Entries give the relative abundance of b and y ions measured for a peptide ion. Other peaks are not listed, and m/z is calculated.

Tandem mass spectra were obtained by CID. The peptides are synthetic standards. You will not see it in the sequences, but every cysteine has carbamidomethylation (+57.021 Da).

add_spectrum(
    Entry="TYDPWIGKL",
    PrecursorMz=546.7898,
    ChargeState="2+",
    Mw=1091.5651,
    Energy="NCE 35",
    ms2=[(828.461, 999, "y7"), (713.434, 689, "y6"), (380.145, 410, "b3"), (265.118, 310, "b2"), (776.361, 300, "b6"), (317.218, 240, "y3"), (414.734, 90, "y7++"), (430.302, 90, "y4"), (481.243, 80, "b8++"), (663.277, 70, "b5"), (833.383, 50, "b7"), (961.478, 50, "b8"), (260.197, 30, "y2"), (496.266, 20, "y8++"), (616.382, 20, "y5"), (357.221, 10, "y6++"), (991.525, 10, "y8")]
)

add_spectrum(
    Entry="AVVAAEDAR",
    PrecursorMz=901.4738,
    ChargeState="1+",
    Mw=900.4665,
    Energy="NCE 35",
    ms2=[(361.183, 999, "y3"), (412.255, 609, "b5"), (656.325, 529, "b7"), (341.218, 450, "b4"), (632.300, 420, "y6"), (541.298, 370, "b6"), (727.362, 370, "b8"), (561.263, 300, "y5"), (830.437, 260, "y8"), (270.181, 230, "b3"), (731.368, 200, "y7")]
)

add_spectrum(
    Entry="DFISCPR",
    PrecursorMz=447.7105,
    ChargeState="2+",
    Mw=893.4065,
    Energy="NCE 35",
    ms2=[(519.234, 999, "y4"), (632.318, 849, "y5"), (263.103, 589, "b2"), (376.187, 460, "b3"), (432.202, 380, "y3"), (272.172, 310, "y2"), (316.663, 190, "y5++"), (463.219, 180, "b4"), (175.119, 130, "y1"), (623.249, 120, "b5"), (390.197, 60, "y6++"), (260.121, 50, "y4++"), (720.302, 30, "b6"), (779.387, 10, "y6")]
)

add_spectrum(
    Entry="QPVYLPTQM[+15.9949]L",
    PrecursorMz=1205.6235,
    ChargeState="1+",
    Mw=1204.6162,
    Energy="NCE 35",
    ms2=[(605.296, 999, "y5"), (718.380, 170, "y6"), (881.444, 100, "y7"), (601.334, 70, "b5"), (927.493, 60, "b8"), (1074.529, 60, "b9"), (407.196, 20, "y3"), (980.512, 20, "y8"), (1077.565, 20, "y9")]
)